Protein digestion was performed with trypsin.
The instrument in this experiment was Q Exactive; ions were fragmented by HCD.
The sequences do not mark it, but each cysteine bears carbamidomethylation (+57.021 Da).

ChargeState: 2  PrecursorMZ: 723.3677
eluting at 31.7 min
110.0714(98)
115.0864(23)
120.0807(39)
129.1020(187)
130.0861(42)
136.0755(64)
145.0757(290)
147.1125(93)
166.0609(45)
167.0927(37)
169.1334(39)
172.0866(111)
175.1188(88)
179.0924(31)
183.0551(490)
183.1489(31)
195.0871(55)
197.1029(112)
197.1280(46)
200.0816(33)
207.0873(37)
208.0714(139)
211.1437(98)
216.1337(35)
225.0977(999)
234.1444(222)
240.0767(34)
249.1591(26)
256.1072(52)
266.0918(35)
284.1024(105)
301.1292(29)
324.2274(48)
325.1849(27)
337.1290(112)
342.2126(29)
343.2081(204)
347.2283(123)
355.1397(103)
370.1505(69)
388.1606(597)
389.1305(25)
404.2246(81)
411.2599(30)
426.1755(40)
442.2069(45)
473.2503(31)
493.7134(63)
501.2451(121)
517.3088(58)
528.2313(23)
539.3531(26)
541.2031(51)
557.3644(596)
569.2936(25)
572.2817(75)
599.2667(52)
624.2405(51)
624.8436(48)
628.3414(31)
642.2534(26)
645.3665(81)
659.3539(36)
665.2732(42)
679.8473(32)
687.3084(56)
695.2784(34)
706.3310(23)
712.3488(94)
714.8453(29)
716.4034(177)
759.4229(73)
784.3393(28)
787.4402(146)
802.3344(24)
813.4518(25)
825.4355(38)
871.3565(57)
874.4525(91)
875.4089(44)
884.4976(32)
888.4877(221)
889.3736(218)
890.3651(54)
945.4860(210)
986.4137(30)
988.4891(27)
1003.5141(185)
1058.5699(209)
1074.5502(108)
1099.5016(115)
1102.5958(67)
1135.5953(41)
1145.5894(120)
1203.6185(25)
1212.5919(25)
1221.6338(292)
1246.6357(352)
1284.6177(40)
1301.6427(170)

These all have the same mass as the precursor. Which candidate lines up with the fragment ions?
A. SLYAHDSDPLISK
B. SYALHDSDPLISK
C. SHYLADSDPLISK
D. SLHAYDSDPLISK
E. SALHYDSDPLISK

C, which is SHYLADSDPLISK. The number of matched b and y ions is 14 for A, 14 for B, 21 for C, 14 for D and 14 for E.

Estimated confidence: 99%
Assignments: H immonium 110.0714, y1-18 129.1020, y1-17 130.0861, Y immonium 136.0755, y1 147.1125, int(PL-28) 183.1489, a2 197.1029, b2-18 207.0873, int(PL) 211.1437, y2-18 216.1337, b2 225.0977, y2 234.1444, int(HY) 301.1292, int(PLI) 324.2274, y3 347.2283, b3-18 370.1505, b3 388.1606, int(ADSD) 389.1305, int(PLIS) 411.2599, y9^2+ 473.2503, b9^2+ 493.7134, b4 501.2451, y5-18 539.3531, y5 557.3644, b5 572.2817, y12^2+ 679.8473, b6 687.3084, y7 759.4229, b8-18 871.3565, y8 874.4525, b8 889.3736, y9 945.4860, b9 986.4137, y10 1058.5699, b10 1099.5016, y11-18 1203.6185, b11 1212.5919, y11 1221.6338